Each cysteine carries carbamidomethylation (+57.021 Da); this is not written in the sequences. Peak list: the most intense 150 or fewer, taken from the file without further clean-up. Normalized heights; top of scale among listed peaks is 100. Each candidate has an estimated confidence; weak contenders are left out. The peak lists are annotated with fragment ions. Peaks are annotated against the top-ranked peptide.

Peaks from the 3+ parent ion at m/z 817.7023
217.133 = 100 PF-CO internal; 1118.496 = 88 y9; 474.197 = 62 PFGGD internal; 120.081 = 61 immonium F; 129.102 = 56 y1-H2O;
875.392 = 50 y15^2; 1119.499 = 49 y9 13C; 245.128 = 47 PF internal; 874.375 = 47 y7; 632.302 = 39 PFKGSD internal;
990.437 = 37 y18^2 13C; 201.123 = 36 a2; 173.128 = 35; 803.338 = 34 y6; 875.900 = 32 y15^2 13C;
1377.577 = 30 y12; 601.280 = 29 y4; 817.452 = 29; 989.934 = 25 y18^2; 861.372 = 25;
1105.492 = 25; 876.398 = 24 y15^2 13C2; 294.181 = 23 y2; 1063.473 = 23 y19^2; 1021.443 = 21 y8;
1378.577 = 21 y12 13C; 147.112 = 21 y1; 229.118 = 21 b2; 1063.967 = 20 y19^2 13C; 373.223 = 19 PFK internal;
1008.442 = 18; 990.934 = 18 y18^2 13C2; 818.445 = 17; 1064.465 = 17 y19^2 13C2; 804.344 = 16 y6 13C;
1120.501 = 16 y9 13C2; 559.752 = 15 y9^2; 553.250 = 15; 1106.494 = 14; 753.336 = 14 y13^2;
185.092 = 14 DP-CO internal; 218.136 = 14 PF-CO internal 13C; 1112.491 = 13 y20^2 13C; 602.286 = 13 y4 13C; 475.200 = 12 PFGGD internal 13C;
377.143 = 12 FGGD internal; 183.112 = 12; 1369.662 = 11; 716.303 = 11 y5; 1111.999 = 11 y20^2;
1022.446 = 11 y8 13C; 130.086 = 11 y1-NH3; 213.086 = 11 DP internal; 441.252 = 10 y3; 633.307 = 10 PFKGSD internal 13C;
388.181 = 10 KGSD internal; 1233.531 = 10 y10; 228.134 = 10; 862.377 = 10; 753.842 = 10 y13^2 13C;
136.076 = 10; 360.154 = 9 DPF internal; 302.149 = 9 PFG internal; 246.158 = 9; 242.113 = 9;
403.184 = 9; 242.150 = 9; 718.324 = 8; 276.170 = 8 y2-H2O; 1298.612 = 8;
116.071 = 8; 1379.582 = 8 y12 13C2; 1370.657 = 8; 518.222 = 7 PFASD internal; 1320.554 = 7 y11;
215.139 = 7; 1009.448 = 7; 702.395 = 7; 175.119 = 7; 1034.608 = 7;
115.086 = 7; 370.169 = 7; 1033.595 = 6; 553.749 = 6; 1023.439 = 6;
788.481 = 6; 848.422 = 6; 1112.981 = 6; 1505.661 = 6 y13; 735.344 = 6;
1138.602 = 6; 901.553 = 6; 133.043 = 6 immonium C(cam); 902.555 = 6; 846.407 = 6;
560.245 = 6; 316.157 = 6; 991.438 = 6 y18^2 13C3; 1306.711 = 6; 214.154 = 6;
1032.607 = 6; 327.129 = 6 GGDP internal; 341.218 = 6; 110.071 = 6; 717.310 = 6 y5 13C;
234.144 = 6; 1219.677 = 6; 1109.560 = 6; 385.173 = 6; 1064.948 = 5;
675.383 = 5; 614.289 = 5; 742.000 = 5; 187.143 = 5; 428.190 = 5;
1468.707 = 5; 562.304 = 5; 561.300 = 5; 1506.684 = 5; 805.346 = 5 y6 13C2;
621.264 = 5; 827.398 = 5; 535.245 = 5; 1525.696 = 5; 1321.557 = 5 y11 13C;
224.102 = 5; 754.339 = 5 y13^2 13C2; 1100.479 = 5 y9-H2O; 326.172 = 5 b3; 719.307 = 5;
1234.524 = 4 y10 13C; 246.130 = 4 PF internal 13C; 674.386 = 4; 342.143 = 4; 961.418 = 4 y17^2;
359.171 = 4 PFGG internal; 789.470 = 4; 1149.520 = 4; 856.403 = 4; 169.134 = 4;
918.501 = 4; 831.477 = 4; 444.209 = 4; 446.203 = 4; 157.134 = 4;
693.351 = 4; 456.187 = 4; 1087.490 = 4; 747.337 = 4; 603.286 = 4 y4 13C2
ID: IDPFGGDPFKGSDPFASDCFFK
Posterior probability: 99%
PTMs: only the fixed ones
Precursor mass error: -1.6 ppm
Intensity explained: 69%
Bonds covered: 18 of 21
From protein: Epidermal growth factor receptor substrate 15 (Eps15, P42567)
Precursor neutral mass: 2450.085 Da
Order taken from the database: I1-D2, G6-D7, P8-F9
Another precursor seems to contribute: SLSDIQIVQVACGYYHSLALSK/3 at m/z 818.09, with 234.144 (y2); 403.184 (b4); 918.501 (y8); 1298.612 (y11); 1369.662 (y12)

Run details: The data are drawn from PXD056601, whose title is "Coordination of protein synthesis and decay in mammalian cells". Species of origin: Mus musculus. The study asks how changes in global protein synthesis rates alter protein degradation and dilution rates in mammalian cells. It combines live-cell imaging and modelling with label-free proteomics of mouse fibroblasts (NIH/3T3) and mouse embryonic stem cells (CGR8) treated with cycloheximide or DMSO vehicle. FASP digestion (TCEP reduction, iodoacetamide alkylation, trypsin/LysC), C18 StageTip desalting; nanoLC on 50 cm C18 column, 150 min gradient, Orbitrap Exploris 480, data-dependent HCD acquisition, label-free quantification. Protein cleavage by trypsin. Recorded with HCD fragmentation (instrument: Orbitrap Exploris 480).